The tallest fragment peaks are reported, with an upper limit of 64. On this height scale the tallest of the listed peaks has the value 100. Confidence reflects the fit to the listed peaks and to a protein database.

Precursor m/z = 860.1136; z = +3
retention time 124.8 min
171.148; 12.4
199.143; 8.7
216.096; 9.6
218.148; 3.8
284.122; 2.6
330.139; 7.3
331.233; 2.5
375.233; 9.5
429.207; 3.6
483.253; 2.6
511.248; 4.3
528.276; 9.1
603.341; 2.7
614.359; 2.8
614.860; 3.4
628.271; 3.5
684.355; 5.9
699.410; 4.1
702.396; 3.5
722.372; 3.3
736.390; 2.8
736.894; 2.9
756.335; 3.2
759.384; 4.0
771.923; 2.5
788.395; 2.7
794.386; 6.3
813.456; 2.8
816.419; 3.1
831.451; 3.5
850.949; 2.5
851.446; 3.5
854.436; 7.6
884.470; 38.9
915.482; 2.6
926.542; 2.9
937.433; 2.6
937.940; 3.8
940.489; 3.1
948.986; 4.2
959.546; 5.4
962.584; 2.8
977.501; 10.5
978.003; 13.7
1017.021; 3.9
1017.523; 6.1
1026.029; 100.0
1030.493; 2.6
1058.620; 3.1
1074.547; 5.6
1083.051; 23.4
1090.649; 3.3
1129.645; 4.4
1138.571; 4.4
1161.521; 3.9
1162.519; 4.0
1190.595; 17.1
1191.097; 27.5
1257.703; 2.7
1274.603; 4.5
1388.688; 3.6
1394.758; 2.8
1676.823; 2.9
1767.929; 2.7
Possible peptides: {"VVSQNPGEPEFHQAVKEVLDSLR": 0.99}
Molecular formula: C113H180N32O37 | Calculated mass: 2577.3187 Da | Precursor error: +0.1 ppm | Share of listed intensity explained: 77% | Backbone bonds with an ion: 14 of 22 | Observed mass: 2577.319 Da | Order not shown by the fragments: S3-Q4, P9-F11, E17-V18, L19-D20, S21-R23
Matched peaks:
171.148; 12.4 a2
199.143; 8.7 b2
216.096; 9.6 int SQ
218.148; 3.8 none
284.122; 2.6 int PGE
330.139; 7.3 int SQN
331.233; 2.5 none
375.233; 9.5 y3
429.207; 3.6 int VSQN
483.253; 2.6 none
511.248; 4.3 b5-NH3
528.276; 9.1 b5
603.341; 2.7 y5
614.359; 2.8 none
614.860; 3.4 none
628.271; 3.5 none
684.355; 5.9 none
699.410; 4.1 none
702.396; 3.5 none
722.372; 3.3 none
736.390; 2.8 none
736.894; 2.9 none
756.335; 3.2 none
759.384; 4.0 none
771.923; 2.5 none
788.395; 2.7 none
794.386; 6.3 none
813.456; 2.8 y7-H2O
816.419; 3.1 none
831.451; 3.5 y7
850.949; 2.5 none
851.446; 3.5 none
854.436; 7.6 parent-NH3^3+
884.470; 38.9 y15^2+
915.482; 2.6 none
926.542; 2.9 none
937.433; 2.6 none
937.940; 3.8 none
940.489; 3.1 y16-NH3^2+
948.986; 4.2 y16^2+
959.546; 5.4 y8
962.584; 2.8 none
977.501; 10.5 y17^2+
978.003; 13.7 y17^2+ M+1
1017.021; 3.9 y18-H2O^2+
1017.523; 6.1 y18-NH3^2+
1026.029; 100.0 y18^2+
1030.493; 2.6 none
1058.620; 3.1 y9
1074.547; 5.6 y19-NH3^2+
1083.051; 23.4 y19^2+
1090.649; 3.3 none
1129.645; 4.4 y10
1138.571; 4.4 y20-NH3^2+
1161.521; 3.9 none
1162.519; 4.0 none
1190.595; 17.1 y21^2+
1191.097; 27.5 y21^2+ M+1
1257.703; 2.7 y11
1274.603; 4.5 none
1388.688; 3.6 none
1394.758; 2.8 y12
1676.823; 2.9 none
1767.929; 2.7 y15

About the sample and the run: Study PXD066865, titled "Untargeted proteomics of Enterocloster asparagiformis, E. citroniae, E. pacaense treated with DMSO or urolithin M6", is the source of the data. Experimental condition: material: cell lysate; treatment: vehicle (DMSO); time: 4 h. The protein sample was treated with trypsin for digestion. Instrument | Orbitrap Fusion.